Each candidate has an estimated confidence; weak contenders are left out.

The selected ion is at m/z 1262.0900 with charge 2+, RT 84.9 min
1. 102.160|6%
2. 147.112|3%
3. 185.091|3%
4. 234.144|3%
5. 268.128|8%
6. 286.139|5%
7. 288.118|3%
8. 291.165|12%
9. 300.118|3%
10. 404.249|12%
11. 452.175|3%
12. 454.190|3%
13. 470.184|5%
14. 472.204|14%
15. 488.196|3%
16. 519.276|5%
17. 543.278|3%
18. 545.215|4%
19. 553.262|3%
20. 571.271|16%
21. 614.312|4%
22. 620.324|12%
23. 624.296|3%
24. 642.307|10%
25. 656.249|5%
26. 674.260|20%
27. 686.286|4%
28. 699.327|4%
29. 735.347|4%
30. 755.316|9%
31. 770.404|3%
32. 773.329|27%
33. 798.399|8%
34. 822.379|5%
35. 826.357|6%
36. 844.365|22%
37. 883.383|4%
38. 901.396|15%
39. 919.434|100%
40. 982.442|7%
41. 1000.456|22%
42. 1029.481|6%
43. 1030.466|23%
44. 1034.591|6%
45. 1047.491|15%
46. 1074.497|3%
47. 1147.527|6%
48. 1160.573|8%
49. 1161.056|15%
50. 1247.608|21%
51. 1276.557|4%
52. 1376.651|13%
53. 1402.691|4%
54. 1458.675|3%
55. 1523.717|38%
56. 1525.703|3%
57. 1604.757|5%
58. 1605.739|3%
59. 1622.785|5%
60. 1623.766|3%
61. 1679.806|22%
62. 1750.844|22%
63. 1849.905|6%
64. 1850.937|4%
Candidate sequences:
#1 SDPSTGEVAGVFESIQPSDTDLGSK (confident)
Modified residues: none; Molecular formula: C106H167N27O44; Calculated mass: 2522.1660 Da; Precursor error: -0.2 ppm; Explained intensity: 85%; Neutral mass: 2522.165 Da; Order not fixed by the main ion series: S1-D2, S4-T5
Fragment annotation: y1 at 147.11 | int PS at 185.09 | y2 at 234.14 | int PST-H2O at 268.13 | int PST at 286.14 | int TGE at 288.12 | y3 at 291.17 | b3 at 300.12 | y4 at 404.25 | b5-H2O at 470.18 | int PSTGE at 472.20 | b5 at 488.20 | y5 at 519.28 | b6 at 545.22 | int PSTGEV at 571.27 | y6 at 620.32 | b7-H2O at 656.25 | b7 at 674.26 | y7 at 735.35 | b8-H2O at 755.32 | b8 at 773.33 | y8 at 822.38 | b9-H2O at 826.36 | b9 at 844.37 | b10-H2O at 883.38 | y9 at 919.43 | b11-H2O at 982.44 | b11 at 1000.46 | y10-H2O at 1029.48 | y10-NH3 at 1030.47 | y10 at 1047.49 | b12 at 1147.53 | y11 at 1160.57 | y23 2+ at 1161.06 | y12 at 1247.61 | b13 at 1276.56 | y13 at 1376.65 | b15-H2O at 1458.68 | y14 at 1523.72 | y15 at 1622.79 | y16 at 1679.81 | y17 at 1750.84 | y18 at 1849.91

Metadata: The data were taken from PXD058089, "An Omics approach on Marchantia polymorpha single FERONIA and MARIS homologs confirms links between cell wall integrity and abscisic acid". The sample originates from Marchantia polymorpha. Protease for the digest: trypsin. The instrument in this experiment was Q Exactive Plus; ions were fragmented by HCD.